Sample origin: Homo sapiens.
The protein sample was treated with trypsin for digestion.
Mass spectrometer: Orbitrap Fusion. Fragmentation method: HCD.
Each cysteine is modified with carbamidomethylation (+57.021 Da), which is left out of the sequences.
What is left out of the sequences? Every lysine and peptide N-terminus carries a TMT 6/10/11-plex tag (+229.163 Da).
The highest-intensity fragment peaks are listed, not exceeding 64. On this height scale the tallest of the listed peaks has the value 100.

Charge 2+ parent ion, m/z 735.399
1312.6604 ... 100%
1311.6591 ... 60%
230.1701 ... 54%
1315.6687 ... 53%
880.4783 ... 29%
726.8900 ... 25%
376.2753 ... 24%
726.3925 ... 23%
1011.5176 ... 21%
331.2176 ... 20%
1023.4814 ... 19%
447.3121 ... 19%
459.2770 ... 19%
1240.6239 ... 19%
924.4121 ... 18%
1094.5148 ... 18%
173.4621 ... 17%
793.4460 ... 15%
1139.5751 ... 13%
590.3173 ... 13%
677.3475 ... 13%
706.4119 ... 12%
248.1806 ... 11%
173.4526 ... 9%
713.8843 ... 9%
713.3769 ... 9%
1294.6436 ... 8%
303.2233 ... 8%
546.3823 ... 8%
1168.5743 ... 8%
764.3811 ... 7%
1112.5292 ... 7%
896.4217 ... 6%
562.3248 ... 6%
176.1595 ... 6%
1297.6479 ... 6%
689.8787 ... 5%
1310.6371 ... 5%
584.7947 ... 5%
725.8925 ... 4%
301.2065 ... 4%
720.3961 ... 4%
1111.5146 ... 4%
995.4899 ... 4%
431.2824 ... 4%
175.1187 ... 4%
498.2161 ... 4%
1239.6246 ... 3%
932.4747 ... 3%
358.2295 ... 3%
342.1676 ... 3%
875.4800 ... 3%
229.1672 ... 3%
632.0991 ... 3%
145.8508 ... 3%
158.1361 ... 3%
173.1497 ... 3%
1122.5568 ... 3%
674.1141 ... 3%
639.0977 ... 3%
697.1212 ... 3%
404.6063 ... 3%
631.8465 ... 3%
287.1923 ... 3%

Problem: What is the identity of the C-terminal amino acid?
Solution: Lysine, K.

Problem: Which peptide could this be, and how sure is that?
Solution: TQMSSCVAK, probability 0.99

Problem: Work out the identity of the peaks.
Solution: cleaved tag at 230.1701 | y6+ at 880.4783 | parent-NH3++ at 726.8900 | y1+ at 376.2753 | parent-H2O++ at 726.3925 | y7+ at 1011.5176 | b1+ at 331.2176 | b7+ at 1023.4814 | y2+ at 447.3121 | b2+ at 459.2770 | b6+ at 924.4121 | b8+ at 1094.5148 | y5+ at 793.4460 | y8+ at 1139.5751 | b3+ at 590.3173 | b4+ at 677.3475 | y4+ at 706.4119 | a1+ at 303.2233 | y3+ at 546.3823 | b5+ at 764.3811 | a6+ at 896.4217 | a3+ at 562.3248 | a7+ at 995.4899 | a2+ at 431.2824 | y8-NH3+ at 1122.5568